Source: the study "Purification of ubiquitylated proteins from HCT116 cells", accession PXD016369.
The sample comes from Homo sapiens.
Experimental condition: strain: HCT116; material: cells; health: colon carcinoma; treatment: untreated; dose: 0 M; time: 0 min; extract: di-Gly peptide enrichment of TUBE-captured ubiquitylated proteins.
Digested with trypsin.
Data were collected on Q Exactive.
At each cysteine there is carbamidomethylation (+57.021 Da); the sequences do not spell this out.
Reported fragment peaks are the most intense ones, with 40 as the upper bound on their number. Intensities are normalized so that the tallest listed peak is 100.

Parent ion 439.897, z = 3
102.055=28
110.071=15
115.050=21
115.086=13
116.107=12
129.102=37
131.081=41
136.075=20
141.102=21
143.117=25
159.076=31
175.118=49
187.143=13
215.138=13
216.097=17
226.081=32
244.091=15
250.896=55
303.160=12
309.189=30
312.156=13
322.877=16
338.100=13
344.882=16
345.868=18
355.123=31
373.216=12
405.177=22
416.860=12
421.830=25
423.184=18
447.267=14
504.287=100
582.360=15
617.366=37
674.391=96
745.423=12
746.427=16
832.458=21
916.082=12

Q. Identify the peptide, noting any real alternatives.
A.
1) ENELSAGLSK(+114.04)R (99%)

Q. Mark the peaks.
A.
- 504.29: y3
- 674.39: y5
- 175.12: y1
- 131.08: int. SA-CO
- 617.37: y4
- 226.08: b2-H2O
- 355.12: b3-H2O
- 159.08: int. SA
- 309.19: y4²⁺
- 102.06: a1
- 832.46: y7
- 216.10: a2
- 244.09: b2
- 373.22: y6²⁺
- 745.42: y6

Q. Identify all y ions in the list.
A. y1, y3, y4, y5, y6 and y7.

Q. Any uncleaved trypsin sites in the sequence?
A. No site was missed.

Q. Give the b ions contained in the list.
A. b2.